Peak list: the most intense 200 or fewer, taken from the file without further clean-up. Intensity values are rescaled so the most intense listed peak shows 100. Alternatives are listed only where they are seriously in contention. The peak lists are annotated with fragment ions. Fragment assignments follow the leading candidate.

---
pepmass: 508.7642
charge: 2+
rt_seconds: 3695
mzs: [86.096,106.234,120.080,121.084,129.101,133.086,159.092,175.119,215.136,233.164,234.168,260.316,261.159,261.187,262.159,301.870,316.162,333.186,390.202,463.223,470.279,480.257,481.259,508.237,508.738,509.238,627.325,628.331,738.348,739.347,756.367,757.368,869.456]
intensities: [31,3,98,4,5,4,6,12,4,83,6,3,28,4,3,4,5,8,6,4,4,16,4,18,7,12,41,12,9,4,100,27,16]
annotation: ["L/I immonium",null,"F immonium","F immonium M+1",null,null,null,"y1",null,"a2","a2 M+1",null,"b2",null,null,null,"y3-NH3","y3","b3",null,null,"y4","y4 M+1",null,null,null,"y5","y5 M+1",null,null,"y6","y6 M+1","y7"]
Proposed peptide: FLEFFASR (prob. 0.99)
Bonds covered: 6 of 7 | Measured neutral mass: 1015.514 Da | Order taken from the database: A6-S7

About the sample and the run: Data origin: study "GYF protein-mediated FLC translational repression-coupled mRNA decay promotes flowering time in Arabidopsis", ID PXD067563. The sample originates from Arabidopsis thaliana. The sample: material: seedlings; time: 1 week old; genotype: wild type; treatment: GFP-Trap pull-down; extract: GFP-Trap immunoprecipitate, on-bead digest. For digestion, trypsin was used. The instrument in this experiment was Orbitrap Eclipse; ions were fragmented by HCD.